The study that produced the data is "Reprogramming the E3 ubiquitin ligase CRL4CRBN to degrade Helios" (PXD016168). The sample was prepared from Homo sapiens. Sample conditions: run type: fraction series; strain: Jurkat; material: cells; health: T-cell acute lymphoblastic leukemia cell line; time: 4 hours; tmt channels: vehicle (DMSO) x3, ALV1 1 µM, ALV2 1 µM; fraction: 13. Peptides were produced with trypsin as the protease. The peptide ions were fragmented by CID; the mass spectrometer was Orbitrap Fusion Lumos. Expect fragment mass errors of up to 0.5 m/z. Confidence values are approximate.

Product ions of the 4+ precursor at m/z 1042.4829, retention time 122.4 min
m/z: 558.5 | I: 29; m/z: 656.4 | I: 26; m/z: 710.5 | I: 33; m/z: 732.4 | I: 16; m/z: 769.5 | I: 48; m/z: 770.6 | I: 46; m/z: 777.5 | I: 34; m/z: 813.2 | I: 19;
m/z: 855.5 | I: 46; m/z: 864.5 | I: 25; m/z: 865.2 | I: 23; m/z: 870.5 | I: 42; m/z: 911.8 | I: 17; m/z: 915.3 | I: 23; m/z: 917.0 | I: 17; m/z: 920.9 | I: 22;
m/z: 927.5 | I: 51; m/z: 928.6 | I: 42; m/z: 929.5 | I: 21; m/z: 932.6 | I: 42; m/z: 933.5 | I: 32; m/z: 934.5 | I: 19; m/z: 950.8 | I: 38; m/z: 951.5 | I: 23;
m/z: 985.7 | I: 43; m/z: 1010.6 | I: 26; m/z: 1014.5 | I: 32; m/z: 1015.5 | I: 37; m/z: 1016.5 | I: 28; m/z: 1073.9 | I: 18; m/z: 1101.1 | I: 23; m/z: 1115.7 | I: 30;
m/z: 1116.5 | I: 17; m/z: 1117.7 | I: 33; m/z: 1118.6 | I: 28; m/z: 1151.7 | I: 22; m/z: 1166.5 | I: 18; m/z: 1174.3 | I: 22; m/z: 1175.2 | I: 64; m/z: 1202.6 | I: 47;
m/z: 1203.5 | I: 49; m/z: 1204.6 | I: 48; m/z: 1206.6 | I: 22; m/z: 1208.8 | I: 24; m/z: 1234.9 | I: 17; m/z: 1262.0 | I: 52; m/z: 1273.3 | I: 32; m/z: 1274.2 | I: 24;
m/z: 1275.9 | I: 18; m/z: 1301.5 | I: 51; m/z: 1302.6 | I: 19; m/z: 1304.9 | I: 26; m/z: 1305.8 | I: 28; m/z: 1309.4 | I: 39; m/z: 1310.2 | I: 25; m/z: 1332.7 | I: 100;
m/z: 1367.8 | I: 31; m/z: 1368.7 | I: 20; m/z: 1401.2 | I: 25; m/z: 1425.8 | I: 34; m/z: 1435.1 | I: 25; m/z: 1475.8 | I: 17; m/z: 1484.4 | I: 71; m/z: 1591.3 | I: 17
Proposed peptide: [TMT6plex]-VGQAALYGC[Carbamidomethyl]GC[Carbamidomethyl]WAENTGAHNPYSTAVSTSGC[Carbamidomethyl]GEHLVR [90%]
Mass error: +0.7 ppm | Matched intensity: 28% | Bond coverage: 13 of 36 | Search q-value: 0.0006 | Species: Homo sapiens | Order not shown by the fragments: V1-A5, G8-G10, W12-N20, P21-A25, G32-R37
Identified fragments: 558.5 y10++ | 656.4 b5 | 710.5 y6 | 769.5 b6 | 870.5 y7 | 927.5 y8 | 932.6 b7 | 933.5 b7 isotope | 1014.5 y9 | 1115.7 y10 | 1116.5 y10 isotope | 1174.3 b20++ | 1202.6 y11 | 1206.6 b10 | 1301.5 y12 | 1302.6 y12 isotope | 1401.2 y26++